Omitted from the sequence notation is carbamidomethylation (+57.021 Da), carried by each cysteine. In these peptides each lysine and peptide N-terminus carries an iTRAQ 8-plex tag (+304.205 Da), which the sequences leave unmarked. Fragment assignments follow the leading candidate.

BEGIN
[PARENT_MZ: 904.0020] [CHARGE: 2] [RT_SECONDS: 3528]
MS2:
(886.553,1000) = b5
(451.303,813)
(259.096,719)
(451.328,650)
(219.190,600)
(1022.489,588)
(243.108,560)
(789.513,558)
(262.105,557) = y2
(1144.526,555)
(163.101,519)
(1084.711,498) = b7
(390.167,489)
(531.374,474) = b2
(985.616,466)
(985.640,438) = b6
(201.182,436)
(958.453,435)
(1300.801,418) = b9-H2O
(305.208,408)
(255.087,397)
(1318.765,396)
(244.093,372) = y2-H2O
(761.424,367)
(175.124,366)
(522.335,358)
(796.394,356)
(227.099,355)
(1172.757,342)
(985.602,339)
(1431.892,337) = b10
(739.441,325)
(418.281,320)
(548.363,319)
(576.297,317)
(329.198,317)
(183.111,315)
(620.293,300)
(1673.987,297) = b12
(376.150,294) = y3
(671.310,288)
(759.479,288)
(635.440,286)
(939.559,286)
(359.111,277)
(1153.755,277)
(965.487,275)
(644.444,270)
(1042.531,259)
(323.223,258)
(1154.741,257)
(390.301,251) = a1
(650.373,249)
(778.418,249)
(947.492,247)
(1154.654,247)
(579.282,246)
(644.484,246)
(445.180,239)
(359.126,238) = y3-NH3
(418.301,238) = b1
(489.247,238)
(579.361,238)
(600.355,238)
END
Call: LLLNQVVSFINQD
Probability correct: 99%
Close rivals: none close
PTMs: only the fixed ones
Formula: C75[13C]7H135N20[15N]O24
Precursor mass error: -16.6 ppm
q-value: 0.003
Measured neutral mass: 1805.989 Da

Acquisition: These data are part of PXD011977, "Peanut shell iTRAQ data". Sample species: Arachis hypogaea. Experimental condition: run type: fraction series; material: shell; extract: high-pH reversed-phase peptide fraction; itraq channels: mixed treatment conditions. The proteins were cleaved with trypsin. The data come from TripleTOF 5600.